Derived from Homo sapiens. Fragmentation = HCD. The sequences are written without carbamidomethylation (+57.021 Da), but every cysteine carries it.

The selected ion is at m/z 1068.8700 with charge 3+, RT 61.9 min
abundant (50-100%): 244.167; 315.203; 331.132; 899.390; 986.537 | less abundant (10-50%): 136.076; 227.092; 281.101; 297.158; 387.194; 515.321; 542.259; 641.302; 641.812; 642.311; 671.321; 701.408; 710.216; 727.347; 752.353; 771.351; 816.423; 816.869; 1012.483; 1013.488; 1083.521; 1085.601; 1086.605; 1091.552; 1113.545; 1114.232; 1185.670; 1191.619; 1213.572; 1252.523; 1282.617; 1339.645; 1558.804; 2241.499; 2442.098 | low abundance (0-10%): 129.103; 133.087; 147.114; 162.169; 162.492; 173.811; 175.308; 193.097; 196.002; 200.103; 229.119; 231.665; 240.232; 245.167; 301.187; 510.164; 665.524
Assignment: [+43.0058]-FAKDGHFALEELAQAGYEVVGLDWTVAPK
Estimated confidence: 90%
Elemental formula: C148H218N36O44
Monoisotopic mass: 3203.5928 Da
Precursor error: -1.4 ppm
Explained intensity: 40%
Bond coverage: 8 of 28
Taxon: Homo sapiens
Order taken from the database: F1-V19, G21-L22, T25-V26
Peaks accounted for:
* 986.537 = y9
* 244.167 = y2
* 315.203 = y3
* 1086.605 = y10+i
* 1013.488 = b9-NH3
* 1085.601 = y10
* 136.076 = immonium Y
* 816.423 = y7
* 701.408 = y6
* 515.321 = y5
* 129.103 = y1-H2O
* 147.114 = y1